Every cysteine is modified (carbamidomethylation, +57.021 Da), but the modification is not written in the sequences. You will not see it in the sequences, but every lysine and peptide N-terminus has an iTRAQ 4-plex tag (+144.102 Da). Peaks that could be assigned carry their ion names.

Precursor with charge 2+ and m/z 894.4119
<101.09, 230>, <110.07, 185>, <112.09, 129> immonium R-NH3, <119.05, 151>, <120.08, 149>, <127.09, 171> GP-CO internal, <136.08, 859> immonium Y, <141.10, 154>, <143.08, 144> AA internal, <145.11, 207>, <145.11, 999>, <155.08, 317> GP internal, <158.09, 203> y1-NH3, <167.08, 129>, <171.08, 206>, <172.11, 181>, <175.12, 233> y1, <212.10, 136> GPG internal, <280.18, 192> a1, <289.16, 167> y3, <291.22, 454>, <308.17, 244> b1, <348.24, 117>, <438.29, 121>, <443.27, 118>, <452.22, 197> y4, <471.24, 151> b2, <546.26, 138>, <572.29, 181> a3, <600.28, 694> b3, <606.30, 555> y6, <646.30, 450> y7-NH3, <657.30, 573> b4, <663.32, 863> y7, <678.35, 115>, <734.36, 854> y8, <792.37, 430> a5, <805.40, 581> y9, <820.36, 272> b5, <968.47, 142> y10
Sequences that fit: {"YYEGYYAAGPGYGGR": "secure"}
Mods: only the fixed ones
Error: +1.1 ppm
Source protein: Lipoma-preferred partner (LPP, Q93052)
Protein positions: 296-310
Species: Homo sapiens
Precursor neutral mass: 1786.809 Da
Residues the ladder does not order: P10-G11

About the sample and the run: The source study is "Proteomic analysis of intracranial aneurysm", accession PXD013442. Taxon: Homo sapiens. Recorded for this sample: material: brain vessel tissue; groups in itraq mix: control and three intracranial aneurysm subgroups (pooled). Proteolytic enzyme: trypsin. The fragmentation method was HCD, and the measurements were made on LTQ Orbitrap.